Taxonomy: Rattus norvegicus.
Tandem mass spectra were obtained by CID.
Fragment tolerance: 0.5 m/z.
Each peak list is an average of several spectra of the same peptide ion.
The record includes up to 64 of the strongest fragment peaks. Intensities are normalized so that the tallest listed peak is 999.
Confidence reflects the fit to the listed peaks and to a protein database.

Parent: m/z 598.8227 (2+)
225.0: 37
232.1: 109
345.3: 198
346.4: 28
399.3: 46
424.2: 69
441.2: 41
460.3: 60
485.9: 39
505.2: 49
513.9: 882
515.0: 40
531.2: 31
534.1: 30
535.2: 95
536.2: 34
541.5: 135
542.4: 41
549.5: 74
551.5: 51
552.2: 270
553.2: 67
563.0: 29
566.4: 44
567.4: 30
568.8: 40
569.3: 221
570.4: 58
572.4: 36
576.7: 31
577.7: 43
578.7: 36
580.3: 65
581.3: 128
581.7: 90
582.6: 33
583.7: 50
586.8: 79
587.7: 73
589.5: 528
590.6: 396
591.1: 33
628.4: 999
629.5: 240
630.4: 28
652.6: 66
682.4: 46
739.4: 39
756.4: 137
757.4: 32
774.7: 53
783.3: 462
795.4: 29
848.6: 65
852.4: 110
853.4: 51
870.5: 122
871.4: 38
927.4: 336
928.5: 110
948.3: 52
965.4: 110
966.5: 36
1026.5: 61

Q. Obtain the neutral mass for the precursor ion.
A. 1195.631 Da, calculated as (m/z − 1.00728) × 2.

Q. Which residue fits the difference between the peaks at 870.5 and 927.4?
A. Observed difference: 56.9. Matching residue: glycine (G). Residue mass: 57.0.

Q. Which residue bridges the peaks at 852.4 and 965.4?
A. That is a gap of 113.0, so it matches leucine or isoleucine (L/I) (residue mass 113.1).

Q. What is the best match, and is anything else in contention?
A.
1. VAVGNQPADIGR - 0.99

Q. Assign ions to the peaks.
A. 628.4 y6, 513.9 y10^2, 589.5 p-18^2, 927.4 y9, 552.2 b6-17, 629.5 y6+i, 569.3 b6, 345.3 y3, 756.4 y7, 870.5 y8, 928.5 y9+i, 965.4 b10, 852.4 b9, 232.1 y2, 424.2 b5-17, 553.2 b6-17+i, 1026.5 y10, 460.3 y4, 570.4 b6+i, 441.2 b5, 739.4 y7-17, 871.4 y8+i, 966.5 b10+i, 757.4 y7+i, 531.2 y5

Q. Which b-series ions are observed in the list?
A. b5, b6, b9 and b10.

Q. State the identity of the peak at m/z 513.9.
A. What appears at m/z 513.9 is y10^2, namely the last 10 residues (VGNQPADIGR), charge 2+.

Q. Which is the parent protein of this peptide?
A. Interferon-induced GTP-binding protein Mx2 (Mx2, P18589), residues 183 to 194.

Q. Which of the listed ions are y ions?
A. y2, y3, y4, y5, y6, y7, y8, y9 and y10.